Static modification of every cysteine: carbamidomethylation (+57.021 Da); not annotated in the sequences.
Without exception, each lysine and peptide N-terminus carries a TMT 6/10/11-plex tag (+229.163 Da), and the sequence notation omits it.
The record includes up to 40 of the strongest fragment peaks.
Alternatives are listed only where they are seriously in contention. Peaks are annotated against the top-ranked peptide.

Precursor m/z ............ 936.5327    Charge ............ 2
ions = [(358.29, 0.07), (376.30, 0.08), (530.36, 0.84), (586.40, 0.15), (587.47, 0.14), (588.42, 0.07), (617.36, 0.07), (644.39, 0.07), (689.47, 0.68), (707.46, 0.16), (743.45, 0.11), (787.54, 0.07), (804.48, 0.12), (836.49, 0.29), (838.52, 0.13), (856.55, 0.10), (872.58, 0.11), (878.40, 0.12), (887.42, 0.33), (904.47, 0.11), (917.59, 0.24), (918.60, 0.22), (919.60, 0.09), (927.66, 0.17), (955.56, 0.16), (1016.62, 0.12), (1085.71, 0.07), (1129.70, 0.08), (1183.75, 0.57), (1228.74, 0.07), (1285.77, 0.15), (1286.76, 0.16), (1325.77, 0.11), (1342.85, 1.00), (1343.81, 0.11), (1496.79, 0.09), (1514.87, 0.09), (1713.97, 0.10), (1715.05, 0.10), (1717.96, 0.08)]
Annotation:
- 376.30: y1 +K
- 689.47: y4 +GQQ
- 804.48: y5 +D
- 917.59: y6 +I
- 1016.62: y7 +V
- 1129.70: y8 +L
- 1228.74: y9 +V
- 1342.85: y10 +N
- 1514.87: y12 +GN(+0.98)
- 530.36: b4
- 644.39: b5 +N
- 743.45: b6 +V
- 856.55: b7 +L
- 955.56: b8 +V
- 1183.75: b10 +ID
- 1496.79: b13 +GQQ
- 787.54: y5-NH3
- 1325.77: y10-NH3
- 838.52: b7-H2O
- 927.66: precursor-H2O++
- 1343.81: y10 isotope
Likeliest peptide: GAGN(+0.98)NVLVIDGQQK, leaning; GAGNN(+0.98)VLVIDGQQK, doubtful

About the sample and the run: The biological material was derived from Homo sapiens. Recorded for this sample: run type: fraction series; strain: Jurkat; material: cells; health: T-cell acute lymphoblastic leukemia cell line; time: 4 hours; tmt channels: vehicle (DMSO) x3, ALV1 1 µM, ALV2 1 µM; fraction: 23. Proteolysis: trypsin. These are CID spectra acquired on Orbitrap Fusion Lumos. MS2 resolution: low (0.5 m/z tolerance).